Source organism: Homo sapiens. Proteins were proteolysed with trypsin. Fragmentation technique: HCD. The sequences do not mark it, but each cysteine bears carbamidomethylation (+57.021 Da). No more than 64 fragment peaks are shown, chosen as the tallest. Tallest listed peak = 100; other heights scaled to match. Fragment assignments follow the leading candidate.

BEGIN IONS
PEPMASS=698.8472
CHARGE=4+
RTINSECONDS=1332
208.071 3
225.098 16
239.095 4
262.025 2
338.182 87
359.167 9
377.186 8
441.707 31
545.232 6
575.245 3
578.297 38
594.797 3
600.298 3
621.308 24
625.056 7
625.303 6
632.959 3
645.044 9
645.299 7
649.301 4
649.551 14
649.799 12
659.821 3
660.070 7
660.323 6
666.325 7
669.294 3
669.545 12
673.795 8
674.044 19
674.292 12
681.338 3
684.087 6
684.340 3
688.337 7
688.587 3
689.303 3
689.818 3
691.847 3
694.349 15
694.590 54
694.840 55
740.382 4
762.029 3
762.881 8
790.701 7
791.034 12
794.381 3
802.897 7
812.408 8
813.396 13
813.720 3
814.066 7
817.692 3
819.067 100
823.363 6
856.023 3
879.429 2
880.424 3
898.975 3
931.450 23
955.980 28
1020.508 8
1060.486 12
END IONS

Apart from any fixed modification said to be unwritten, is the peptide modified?
No, none to report.

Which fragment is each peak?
[(338.182, "y2+"), (359.167, "b3+"), (377.186, "y6++"), (441.707, "y7++"), (575.245, "b5+"), (578.297, "y14+++"), (594.797, "b10++"), (621.308, "y15+++"), (649.301, "y5-NH3+"), (659.821, "y22++++"), (660.070, "y22++++ iso1"), (660.323, "y22++++ iso2"), (666.325, "y5+"), (688.337, "b6+"), (694.349, "precursor-H2O++++"), (694.590, "precursor-NH3++++"), (694.840, "precursor-NH3++++ iso1"), (794.381, "y13-NH3++"), (802.897, "y13++"), (819.067, "b21+++"), (879.429, "y22+++"), (931.450, "b8+"), (955.980, "b16++"), (1020.508, "b17++"), (1060.486, "b9+")]

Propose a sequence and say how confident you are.
RSDSELKDEKPKRPEDESGRDYR - high, 99%